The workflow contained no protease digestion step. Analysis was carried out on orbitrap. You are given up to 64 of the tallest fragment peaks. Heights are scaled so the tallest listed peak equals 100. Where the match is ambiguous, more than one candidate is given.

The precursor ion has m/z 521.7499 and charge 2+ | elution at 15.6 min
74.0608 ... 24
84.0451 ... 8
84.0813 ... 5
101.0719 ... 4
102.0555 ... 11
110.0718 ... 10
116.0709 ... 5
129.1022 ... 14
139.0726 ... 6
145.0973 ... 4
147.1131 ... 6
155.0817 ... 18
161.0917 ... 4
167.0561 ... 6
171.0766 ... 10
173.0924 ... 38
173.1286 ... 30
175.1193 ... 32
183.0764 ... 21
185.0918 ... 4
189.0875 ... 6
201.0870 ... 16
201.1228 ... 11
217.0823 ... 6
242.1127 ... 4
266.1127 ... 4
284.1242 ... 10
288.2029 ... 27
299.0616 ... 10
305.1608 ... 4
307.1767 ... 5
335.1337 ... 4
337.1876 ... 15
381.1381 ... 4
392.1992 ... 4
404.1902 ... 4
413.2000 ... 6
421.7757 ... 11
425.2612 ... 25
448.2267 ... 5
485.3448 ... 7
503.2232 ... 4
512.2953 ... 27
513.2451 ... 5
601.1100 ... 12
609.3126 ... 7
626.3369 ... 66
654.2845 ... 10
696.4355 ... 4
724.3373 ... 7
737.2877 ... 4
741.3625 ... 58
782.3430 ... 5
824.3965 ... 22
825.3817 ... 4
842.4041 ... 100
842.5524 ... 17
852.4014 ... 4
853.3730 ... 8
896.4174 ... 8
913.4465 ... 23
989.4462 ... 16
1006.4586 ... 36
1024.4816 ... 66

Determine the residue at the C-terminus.
R = arginine.

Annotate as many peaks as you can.
y1+ +R at 175.12, y2+ +L at 288.20, y3+ +H at 425.26, y4+ +S at 512.30, y5+ +N at 626.34, y6+ +D at 741.36, y7+ +T at 842.40, y8+ +A at 913.45, b2+ +EA at 201.09, y5-NH3+ at 609.31, y5-NH3++ at 305.16, y6-NH3+ at 724.34, y7-H2O+ at 824.40, y7-NH3+ at 825.38, y7-NH3++ at 413.20, y8-NH3+ at 896.42, y8-H2O++ at 448.23, b2-H2O+ at 183.08, b3-H2O+ at 284.12, b7-H2O+ at 737.29, a1+ at 102.06, a2+ at 173.09, int(TD-CO) at 189.09, int(TD) at 217.08, T immonium at 74.06, E-H2O immonium at 84.05, H immonium at 110.07

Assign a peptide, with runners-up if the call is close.
- EATDNSHLR (99%)

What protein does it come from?
Squalene monooxygenase (SQLE, Q14534), residues 378 to 386.

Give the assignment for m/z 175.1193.
The peak at m/z 175.1193 is y1+: the last residue (R), charge 1+.

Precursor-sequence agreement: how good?
The mass error is +1.3 ppm, as the calculated m/z is 521.7492.

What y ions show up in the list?
y1, y2, y3, y4, y5, y6, y7 and y8.